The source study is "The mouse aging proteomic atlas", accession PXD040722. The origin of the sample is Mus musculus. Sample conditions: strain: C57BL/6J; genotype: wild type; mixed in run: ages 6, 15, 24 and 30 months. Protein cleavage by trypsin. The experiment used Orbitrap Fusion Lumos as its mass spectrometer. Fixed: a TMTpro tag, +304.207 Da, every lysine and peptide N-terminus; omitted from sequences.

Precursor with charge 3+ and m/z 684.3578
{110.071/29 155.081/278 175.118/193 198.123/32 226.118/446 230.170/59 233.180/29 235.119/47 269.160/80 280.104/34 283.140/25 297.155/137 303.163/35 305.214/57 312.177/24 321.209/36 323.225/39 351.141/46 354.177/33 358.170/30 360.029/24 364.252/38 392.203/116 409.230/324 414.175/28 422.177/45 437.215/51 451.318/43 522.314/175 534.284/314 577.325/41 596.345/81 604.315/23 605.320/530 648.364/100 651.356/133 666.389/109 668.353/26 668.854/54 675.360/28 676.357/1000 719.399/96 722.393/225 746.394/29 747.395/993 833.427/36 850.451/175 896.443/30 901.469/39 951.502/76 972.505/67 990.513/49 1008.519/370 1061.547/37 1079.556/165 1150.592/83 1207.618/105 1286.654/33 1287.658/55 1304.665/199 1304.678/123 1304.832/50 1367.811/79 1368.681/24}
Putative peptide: GGDAAAPGAAGTQAELPHR (confidence 0.99)
Modified residues: only the fixed ones
Elemental formula: C80[13C]7H140N26[15N]2O29
Explained intensity: 84%
Bonds covered: 16 of 18
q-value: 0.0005
Protein's organism: Mus musculus
Peptide ends: one end was not made by the enzyme
Stretches of unproven order: G1-D3
Peak labels:
{110.071/29[imm H] 155.081/278[internal PG] 175.118/193[y1] 198.123/32[none] 226.118/446[internal APG] 230.170/59[none] 233.180/29[none] 235.119/47[internal PH] 269.160/80[none] 280.104/34[none] 283.140/25[none] 297.155/137[internal AAPG] 303.163/35[none] 305.214/57[whole tag] 312.177/24[y2] 321.209/36[none] 323.225/39[none] 351.141/46[none] 354.177/33[internal PGAAG] 358.170/30[internal AGTQ] 360.029/24[none] 364.252/38[none] 392.203/116[y3-17] 409.230/324[y3] 414.175/28[none] 422.177/45[none] 437.215/51[none] 451.318/43[none] 522.314/175[y4] 534.284/314[b3] 577.325/41[a4] 596.345/81[none] 604.315/23[y12^2] 605.320/530[b4] 648.364/100[a5] 651.356/133[y5] 666.389/109[none] 668.353/26[none] 668.854/54[none] 675.360/28[none] 676.357/1000[b5] 719.399/96[a6] 722.393/225[y6] 746.394/29[none] 747.395/993[b6] 833.427/36[y7-17] 850.451/175[y7] 896.443/30[none] 901.469/39[b8] 951.502/76[y8] 972.505/67[b9] 990.513/49[y9-18] 1008.519/370[y9] 1061.547/37[y10-18] 1079.556/165[y10] 1150.592/83[y11] 1207.618/105[y12] 1286.654/33[y13-18] 1287.658/55[none] 1304.665/199[y13] 1304.678/123[none] 1304.832/50[none] 1367.811/79[none] 1368.681/24[none]}